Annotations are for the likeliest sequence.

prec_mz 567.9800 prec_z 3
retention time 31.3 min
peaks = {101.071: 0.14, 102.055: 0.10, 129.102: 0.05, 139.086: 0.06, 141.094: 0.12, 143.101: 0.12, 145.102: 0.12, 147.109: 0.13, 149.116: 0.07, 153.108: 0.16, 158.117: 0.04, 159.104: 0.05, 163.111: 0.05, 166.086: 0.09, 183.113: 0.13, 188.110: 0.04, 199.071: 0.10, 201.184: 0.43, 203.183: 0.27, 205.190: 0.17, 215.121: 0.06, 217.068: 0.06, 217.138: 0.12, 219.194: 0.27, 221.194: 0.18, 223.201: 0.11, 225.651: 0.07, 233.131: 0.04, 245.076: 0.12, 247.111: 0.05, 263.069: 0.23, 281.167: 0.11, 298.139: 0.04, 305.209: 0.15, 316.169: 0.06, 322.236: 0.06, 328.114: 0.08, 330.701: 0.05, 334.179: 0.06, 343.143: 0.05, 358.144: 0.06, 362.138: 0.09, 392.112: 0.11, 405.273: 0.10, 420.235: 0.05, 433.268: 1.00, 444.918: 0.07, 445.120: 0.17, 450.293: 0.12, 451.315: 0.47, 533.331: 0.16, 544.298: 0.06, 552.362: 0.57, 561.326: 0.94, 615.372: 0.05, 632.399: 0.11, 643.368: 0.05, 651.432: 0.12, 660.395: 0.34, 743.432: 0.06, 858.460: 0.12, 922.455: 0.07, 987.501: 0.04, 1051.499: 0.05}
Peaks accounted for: 451.315 (y1 +K[+304.2054]), 552.362 (y2 +T), 651.432 (y3 +V), 433.268 (b1 +[+304.2054]-Q), 561.326 (b2 +Q), 660.395 (b3 +V), 922.455 (b5 +M[+15.9949]D), 1051.499 (b6 +E), 544.298 (b2-NH3), 643.368 (b3-NH3), 743.432 (b4-CH4SO), 858.460 (b5-CH4SO), 987.501 (b6-CH4SO), 405.273 (a1), 533.331 (a2), 632.399 (a3), 245.076 (DE internal), 247.111 (VM[+15.9949] internal), 263.069 (M[+15.9949]D internal), 362.138 (VM[+15.9949]D internal), 392.112 (M[+15.9949]DE internal), 101.071 (immonium Q), 102.055 (immonium E), 305.209 (cleaved tag)
Suggested sequence: [+304.2054]-QQVM[+15.9949]DEVTK[+304.2054] - almost certain
PTMs: an iTRAQ 8-plex tag on the N-terminus, oxidation on M4 and an iTRAQ 8-plex tag on K9
Chemical formula: C58[13C]14H124N18[15N]2O24S
Bond coverage: 7 of 8
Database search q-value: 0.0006
Stretches of unproven order: M4-D5

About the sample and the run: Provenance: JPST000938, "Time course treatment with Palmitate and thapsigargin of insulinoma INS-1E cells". The sample material stems from Rattus rattus. Recorded for this sample: material: INS-1E insulinoma cells; strain: INS-1E. enzyme=trypsin. MS/MS on LTQ Orbitrap Velos, fragmentation by HCD.